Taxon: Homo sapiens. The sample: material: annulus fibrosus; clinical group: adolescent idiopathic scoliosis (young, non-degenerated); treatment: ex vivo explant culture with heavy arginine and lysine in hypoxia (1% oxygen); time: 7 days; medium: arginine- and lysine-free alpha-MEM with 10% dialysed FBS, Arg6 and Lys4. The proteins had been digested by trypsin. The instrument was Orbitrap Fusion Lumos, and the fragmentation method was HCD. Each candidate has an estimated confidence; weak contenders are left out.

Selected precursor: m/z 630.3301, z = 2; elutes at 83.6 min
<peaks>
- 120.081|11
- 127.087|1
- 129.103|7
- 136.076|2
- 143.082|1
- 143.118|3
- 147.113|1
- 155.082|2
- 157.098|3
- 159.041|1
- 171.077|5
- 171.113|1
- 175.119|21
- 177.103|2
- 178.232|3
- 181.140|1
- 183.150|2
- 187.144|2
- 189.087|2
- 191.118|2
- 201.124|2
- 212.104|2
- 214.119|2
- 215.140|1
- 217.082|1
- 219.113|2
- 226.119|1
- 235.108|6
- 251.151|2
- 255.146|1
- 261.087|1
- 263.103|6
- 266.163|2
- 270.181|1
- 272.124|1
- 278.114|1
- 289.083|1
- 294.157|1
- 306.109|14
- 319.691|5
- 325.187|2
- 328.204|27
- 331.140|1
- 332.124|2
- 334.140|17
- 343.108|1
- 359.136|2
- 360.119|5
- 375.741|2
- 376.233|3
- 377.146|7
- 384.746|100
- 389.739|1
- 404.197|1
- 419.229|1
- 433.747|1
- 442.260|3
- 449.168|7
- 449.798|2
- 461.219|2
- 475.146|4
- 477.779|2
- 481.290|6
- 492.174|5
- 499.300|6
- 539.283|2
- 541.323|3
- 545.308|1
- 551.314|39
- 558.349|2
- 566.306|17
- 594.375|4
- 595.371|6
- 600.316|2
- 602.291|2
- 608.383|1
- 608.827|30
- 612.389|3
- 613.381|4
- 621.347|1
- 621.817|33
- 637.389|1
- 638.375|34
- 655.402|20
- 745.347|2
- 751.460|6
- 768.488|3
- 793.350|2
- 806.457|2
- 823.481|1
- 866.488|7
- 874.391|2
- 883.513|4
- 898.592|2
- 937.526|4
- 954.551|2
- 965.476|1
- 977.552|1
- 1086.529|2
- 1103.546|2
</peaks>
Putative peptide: [+43.0058]-DFADIPNLRR
Chance of being right: 80%
Measured neutral mass: 1258.646 Da
Annotated peaks: {"imm(F)": 120.081, "b1": 159.041, "y1": 175.119, "internal FA-CO": 191.118, "internal PN": 212.104, "internal FA": 219.113, "a2": 278.114, "b2": 306.109, "y5-NH3++": 319.691, "internal IPN": 325.187, "y5++": 328.204, "internal FAD": 334.140, "b3-H2O": 359.136, "y6-NH3++": 376.233, "b3": 377.146, "y6++": 384.746, "y7-NH3++": 433.747, "y7++": 442.260, "y8++": 477.779, "internal PNLR": 481.290, "b4": 492.174, "y4-NH3": 541.323, "y9++": 551.314, "y4": 558.349, "p-NH3++": 621.817, "y5-NH3": 638.375, "y5": 655.402, "y6-NH3": 751.460, "y6": 768.488, "y7-NH3": 866.488, "y7": 883.513, "y8-NH3": 937.526, "y8": 954.551}